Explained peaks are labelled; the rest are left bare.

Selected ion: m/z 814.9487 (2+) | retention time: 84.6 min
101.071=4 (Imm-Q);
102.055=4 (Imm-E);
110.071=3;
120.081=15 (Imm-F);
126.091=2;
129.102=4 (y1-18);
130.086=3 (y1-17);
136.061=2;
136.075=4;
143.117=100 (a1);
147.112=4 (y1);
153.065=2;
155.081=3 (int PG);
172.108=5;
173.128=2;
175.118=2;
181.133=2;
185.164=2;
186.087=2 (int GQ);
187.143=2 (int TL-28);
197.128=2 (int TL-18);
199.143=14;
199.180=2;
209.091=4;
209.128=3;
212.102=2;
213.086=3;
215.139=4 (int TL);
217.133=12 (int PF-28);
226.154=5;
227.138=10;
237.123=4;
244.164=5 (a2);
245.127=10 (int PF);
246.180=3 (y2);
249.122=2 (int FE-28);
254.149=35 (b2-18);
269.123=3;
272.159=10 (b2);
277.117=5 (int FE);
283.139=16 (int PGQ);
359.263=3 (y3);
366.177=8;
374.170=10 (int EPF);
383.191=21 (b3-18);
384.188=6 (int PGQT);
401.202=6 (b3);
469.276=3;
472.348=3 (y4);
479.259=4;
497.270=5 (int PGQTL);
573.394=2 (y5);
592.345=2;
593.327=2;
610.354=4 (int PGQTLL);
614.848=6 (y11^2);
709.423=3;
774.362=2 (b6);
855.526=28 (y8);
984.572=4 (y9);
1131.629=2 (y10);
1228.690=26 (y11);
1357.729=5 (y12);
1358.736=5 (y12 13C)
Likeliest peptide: (cam)-LTEPFEPGQTLLVK
Certainty: more likely than not, 75%
Neutral mass: 1627.883 Da

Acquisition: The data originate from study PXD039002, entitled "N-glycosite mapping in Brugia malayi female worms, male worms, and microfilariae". Sample source (organism): Brugia malayi. Sample conditions: material: microfilariae; time: microfilariae; treatment: PNGase F deglycosylation in 18O water; extract: total tryptic peptides (no enrichment). The enzyme used for digestion was trypsin. Spectra were acquired by HCD fragmentation; the instrument was Q Exactive.